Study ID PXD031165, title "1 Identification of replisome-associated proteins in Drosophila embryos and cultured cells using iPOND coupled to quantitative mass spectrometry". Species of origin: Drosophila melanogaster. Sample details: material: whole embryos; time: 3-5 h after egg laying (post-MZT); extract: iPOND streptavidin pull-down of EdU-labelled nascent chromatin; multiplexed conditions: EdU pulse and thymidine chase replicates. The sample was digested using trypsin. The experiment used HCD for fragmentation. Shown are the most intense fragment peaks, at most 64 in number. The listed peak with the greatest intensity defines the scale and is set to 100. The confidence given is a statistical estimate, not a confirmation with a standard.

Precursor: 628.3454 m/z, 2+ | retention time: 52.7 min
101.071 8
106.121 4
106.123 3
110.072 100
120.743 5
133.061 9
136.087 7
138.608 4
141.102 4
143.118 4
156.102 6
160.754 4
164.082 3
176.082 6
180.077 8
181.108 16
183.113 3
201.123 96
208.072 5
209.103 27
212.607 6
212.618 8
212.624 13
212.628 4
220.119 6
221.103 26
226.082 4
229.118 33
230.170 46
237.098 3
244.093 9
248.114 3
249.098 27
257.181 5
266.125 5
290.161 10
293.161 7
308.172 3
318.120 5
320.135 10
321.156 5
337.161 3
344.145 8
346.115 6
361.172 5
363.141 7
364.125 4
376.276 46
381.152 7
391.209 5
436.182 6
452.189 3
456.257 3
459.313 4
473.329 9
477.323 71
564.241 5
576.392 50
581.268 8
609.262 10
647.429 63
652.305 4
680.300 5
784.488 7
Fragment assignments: y1 +K[TMT6plex] at 376.276; y2 +T at 477.323; y3 +V at 576.392; y4 +A at 647.429; y5 +H at 784.488; b2 +DI at 229.118; b3 +D at 344.145; b5 +QH at 609.262; b6 +A at 680.300; y2-H2O at 459.313; a2 at 201.123; a5 at 581.268; a6 at 652.305; int(HA-CO) at 181.108; int(HA) at 209.103; int(DQ) at 244.093; int(QH) at 266.125; int(HAV) at 308.172; int(QHA) at 337.161; int(DQH) at 381.152; int(DQHA) at 452.189; immonium Q at 101.071; immonium H at 110.072; tag ion at 230.170
First choice: DIDQHAVTK[TMT6plex]
Confidence in the match: 99%
Alternative assignments: none found
Formula: C51[13C]4H91N14[15N]O18
Monoisotopic mass: 1254.6771 Da
Mass error: -0.7 ppm
Backbone bonds with an ion: 7 of 8
From protein: Small ribosomal subunit protein eS19A (RpS19a, P39018)
Location: 8-16
Species: Drosophila melanogaster
Stretches of unproven order: D1-I2